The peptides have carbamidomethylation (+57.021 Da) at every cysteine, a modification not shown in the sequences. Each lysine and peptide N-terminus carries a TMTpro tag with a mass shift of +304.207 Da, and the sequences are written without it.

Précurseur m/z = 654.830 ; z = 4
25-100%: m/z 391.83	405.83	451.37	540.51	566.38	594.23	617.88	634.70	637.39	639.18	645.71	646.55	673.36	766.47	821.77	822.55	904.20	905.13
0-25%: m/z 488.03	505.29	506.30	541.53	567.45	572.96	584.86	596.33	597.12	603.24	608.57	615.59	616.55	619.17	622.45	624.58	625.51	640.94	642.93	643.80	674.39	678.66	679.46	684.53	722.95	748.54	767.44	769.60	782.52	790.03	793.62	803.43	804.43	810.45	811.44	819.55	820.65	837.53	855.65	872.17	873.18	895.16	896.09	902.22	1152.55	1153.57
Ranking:
* ACHHPGDFTPAM[Oxidation]HASLDK, 75%
* ACHHP[Oxidation]GDFTPAMHASLDK, 15%
* ACHHPGDFTP[Oxidation]AMHASLDK, 5%
Fragment matches (best match): 617.88 = b14^3 | 904.20 = y14^2 | 766.47 = y4 | 405.83 = b4^2 | 594.23 = b13^3 | 566.38 = y2 | 673.36 = b3 | 645.71 = y9^2 | 451.37 = y1 | 540.51 = b7^2 | 767.44 = y4 iso1 | 679.46 = y3 | 810.45 = b4 | 748.54 = b11^2 or y4-18 | 837.53 = y5 | 819.55 = y5-18 | 769.60 = y11^2 | 674.39 = b3 iso1 | 567.45 = y2 iso1 | 488.03 = y6^2 | 811.44 = b4 iso1 | 855.65 = y13^2 | 782.52 = a4

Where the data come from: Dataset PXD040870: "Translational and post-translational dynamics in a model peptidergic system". Organism(s): Rattus norvegicus. Proteolysis: trypsin. The fragmentation method was CID, and the measurements were made on Orbitrap Fusion Lumos. Low-resolution MS/MS; allow 0.5 m/z on fragment masses.